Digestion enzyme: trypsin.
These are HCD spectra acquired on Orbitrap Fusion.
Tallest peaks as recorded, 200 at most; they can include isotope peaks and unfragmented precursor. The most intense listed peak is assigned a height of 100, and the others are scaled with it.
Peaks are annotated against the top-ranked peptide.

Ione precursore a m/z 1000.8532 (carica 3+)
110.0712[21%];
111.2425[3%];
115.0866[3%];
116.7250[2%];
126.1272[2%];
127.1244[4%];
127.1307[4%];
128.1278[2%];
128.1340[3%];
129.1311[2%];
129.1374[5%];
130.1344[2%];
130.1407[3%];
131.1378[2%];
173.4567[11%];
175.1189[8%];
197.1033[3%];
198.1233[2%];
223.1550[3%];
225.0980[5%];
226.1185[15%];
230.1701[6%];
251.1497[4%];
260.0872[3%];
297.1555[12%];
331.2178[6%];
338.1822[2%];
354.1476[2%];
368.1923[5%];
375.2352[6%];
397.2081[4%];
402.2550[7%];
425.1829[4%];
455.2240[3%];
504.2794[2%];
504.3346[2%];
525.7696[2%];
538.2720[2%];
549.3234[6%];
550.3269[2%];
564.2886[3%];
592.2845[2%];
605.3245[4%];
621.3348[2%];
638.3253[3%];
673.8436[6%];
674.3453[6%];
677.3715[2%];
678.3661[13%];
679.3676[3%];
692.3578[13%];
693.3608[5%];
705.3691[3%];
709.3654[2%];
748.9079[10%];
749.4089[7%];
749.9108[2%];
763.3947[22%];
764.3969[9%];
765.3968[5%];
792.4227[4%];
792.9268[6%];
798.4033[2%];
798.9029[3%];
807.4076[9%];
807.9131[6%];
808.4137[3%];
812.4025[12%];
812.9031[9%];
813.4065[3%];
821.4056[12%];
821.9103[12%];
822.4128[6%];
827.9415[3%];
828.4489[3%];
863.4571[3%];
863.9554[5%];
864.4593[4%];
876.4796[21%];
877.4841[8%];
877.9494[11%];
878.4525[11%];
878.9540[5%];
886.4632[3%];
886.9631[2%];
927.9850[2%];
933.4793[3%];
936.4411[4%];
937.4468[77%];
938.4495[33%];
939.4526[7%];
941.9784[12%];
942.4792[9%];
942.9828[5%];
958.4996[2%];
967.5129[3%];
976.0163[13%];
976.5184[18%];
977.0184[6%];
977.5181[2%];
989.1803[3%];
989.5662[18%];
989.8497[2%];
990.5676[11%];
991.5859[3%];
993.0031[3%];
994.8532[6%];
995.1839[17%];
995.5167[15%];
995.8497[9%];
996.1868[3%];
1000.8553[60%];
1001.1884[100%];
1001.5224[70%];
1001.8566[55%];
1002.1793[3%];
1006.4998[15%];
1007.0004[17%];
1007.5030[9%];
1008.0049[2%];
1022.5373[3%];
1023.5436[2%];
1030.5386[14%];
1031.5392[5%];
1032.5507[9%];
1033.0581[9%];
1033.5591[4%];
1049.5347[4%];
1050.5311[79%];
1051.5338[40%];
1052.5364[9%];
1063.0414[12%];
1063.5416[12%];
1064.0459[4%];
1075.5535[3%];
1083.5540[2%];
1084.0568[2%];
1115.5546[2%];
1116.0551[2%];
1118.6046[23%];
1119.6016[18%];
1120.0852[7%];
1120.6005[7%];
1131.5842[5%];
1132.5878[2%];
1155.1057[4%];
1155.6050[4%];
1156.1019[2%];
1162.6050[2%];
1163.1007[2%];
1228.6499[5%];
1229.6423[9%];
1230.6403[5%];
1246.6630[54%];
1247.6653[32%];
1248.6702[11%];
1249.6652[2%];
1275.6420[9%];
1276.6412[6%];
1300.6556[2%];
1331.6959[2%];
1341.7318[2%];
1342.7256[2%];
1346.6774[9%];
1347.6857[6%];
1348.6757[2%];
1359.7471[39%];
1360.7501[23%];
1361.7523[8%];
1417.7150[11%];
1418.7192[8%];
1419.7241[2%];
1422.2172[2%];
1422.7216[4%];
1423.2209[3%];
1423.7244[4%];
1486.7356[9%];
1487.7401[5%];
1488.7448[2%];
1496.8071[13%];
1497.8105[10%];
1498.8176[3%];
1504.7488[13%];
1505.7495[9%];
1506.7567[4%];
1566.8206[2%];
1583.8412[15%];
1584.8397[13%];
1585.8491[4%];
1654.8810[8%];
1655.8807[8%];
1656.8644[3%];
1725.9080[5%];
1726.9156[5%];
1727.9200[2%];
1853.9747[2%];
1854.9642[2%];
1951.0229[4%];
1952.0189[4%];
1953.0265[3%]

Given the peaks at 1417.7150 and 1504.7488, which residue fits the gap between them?
The interval measures 87.0338 and matches serine (S), residue mass 87.0320.

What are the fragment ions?
| m/z | ion |
|---|---|
| 110.0712 | Imm-H |
| 126.1272 | reporter ion |
| 127.1244 | reporter ion |
| 127.1307 | reporter ion |
| 128.1278 | reporter ion |
| 128.1340 | reporter ion |
| 129.1311 | reporter ion |
| 129.1374 | reporter ion |
| 130.1344 | reporter ion |
| 130.1407 | reporter ion |
| 131.1378 | reporter ion |
| 175.1189 | y1 |
| 197.1033 | internal-SH-CO |
| 198.1233 | internal-PQ-CO |
| 223.1550 | internal-HL-CO |
| 225.0980 | internal-SH |
| 226.1185 | internal-PQ |
| 230.1701 | whole tag |
| 251.1497 | internal-HL |
| 260.0872 | internal-SGD |
| 297.1555 | internal-PQA |
| 331.2178 | b1 |
| 338.1822 | internal-SHL |
| 368.1923 | internal-PQAA |
| 375.2352 | y3 |
| 402.2550 | b2 |
| 455.2240 | internal-PQAAS |
| 504.2794 | y4 |
| 549.3234 | b3 |
| 550.3269 | b3 13C |
| 592.2845 | internal-PQAASH |
| 605.3245 | y5 |
| 674.3453 | y6-H2O |
| 678.3661 | b4 |
| 679.3676 | b4 13C |
| 692.3578 | y6 |
| 693.3608 | y6 13C |
| 748.9079 | y13++ |
| 749.4089 | y13++ 13C |
| 749.9108 | y13++ 13C2 |
| 763.3947 | y7 |
| 764.3969 | y7 13C |
| 765.3968 | y7 13C2 |
| 792.4227 | y14++ |
| 792.9268 | y14++ 13C |
| 812.4025 | b14-H2O++ |
| 812.9031 | b14-H2O++ 13C |
| 813.4065 | b14-H2O++ 13C2 |
| 821.4056 | b14++ |
| 821.9103 | b14++ 13C |
| 822.4128 | b14++ 13C2 |
| 827.9415 | y15++ |
| 828.4489 | y15++ 13C |
| 863.4571 | y16++ |
| 863.9554 | y16++ 13C |
| 864.4593 | y16++ 13C2 |
| 876.4796 | y8 |
| 877.4841 | y8 13C |
| 877.9494 | b15++ |
| 878.4525 | b15++ 13C |
| 878.9540 | b15++ 13C2 |
| 937.4468 | b7 |
| 938.4495 | b7 13C |
| 939.4526 | b7 13C2 |
| 941.9784 | b16++ |
| 942.4792 | b16++ 13C |
| 942.9828 | b16++ 13C2 |
| 976.0163 | y18++ |
| 976.5184 | y18++ 13C |
| 977.0184 | y18++ 13C2 |
| 977.5181 | y18++ 13C3 |
| 989.5662 | y9 |
| 990.5676 | y9 13C |
| 994.8532 | precursor-H2O+++ |
| 995.1839 | precursor-NH3+++ |
| 995.5167 | precursor-NH3+++ 13C |
| 995.8497 | precursor-NH3+++ 13C2 |
| 996.1868 | precursor-NH3+++ 13C3 |
| 1000.8553 | precursor+++ |
| 1001.1884 | precursor+++ 13C |
| 1001.5224 | precursor+++ 13C2 |
| 1001.8566 | precursor+++ 13C3 |
| 1006.4998 | b17++ |
| 1007.0004 | b17++ 13C |
| 1007.5030 | b17++ 13C2 |
| 1008.0049 | b17++ 13C3 |
| 1022.5373 | a8 |
| 1023.5436 | a8 13C |
| 1032.5507 | y19++ |
| 1033.0581 | y19++ 13C |
| 1033.5591 | y19++ 13C2 |
| 1050.5311 | b8 |
| 1051.5338 | b8 13C |
| 1052.5364 | b8 13C2 |
| 1063.0414 | b18++ |
| 1063.5416 | b18++ 13C |
| 1064.0459 | b18++ 13C2 |
| 1118.6046 | y10 |
| 1119.6016 | y10 13C |
| 1120.6005 | y10 13C2 |
| 1155.1057 | b20++ |
| 1155.6050 | b20++ 13C |
| 1156.1019 | b20++ 13C2 |
| 1228.6499 | y11-H2O |
| 1229.6423 | y11-NH3 |
| 1230.6403 | y11-NH3 13C |
| 1246.6630 | y11 |
| 1247.6653 | y11 13C |
| 1248.6702 | y11 13C2 |
| 1249.6652 | y11 13C3 |
| 1275.6420 | b10 |
| 1276.6412 | b10 13C |
| 1341.7318 | y12-H2O |
| 1342.7256 | y12-H2O 13C |
| 1346.6774 | b11 |
| 1347.6857 | b11 13C |
| 1359.7471 | y12 |
| 1360.7501 | y12 13C |
| 1361.7523 | y12 13C2 |
| 1417.7150 | b12 |
| 1418.7192 | b12 13C |
| 1419.7241 | b12 13C2 |
| 1486.7356 | b13-H2O |
| 1487.7401 | b13-H2O 13C |
| 1488.7448 | b13-H2O 13C2 |
| 1496.8071 | y13 |
| 1497.8105 | y13 13C |
| 1498.8176 | y13 13C2 |
| 1504.7488 | b13 |
| 1505.7495 | b13 13C |
| 1506.7567 | b13 13C2 |
| 1566.8206 | y14-NH3 |
| 1583.8412 | y14 |
| 1584.8397 | y14 13C |
| 1585.8491 | y14 13C2 |
| 1654.8810 | y15 |
| 1655.8807 | y15 13C |
| 1725.9080 | y16 |
| 1726.9156 | y16 13C |
| 1727.9200 | y16 13C2 |
| 1853.9747 | y17 |
| 1854.9642 | y17 13C |
| 1951.0229 | y18 |
| 1952.0189 | y18 13C |
| 1953.0265 | y18 13C2 |

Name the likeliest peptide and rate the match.
(+229.16)-TAFESGDLPQAASHLQELLASTESIR
ID confidence: confident

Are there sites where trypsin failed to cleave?
No site was missed.

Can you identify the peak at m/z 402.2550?
mz=402.2550; ion=b2; description=the first 2 residues (TA), charge 1+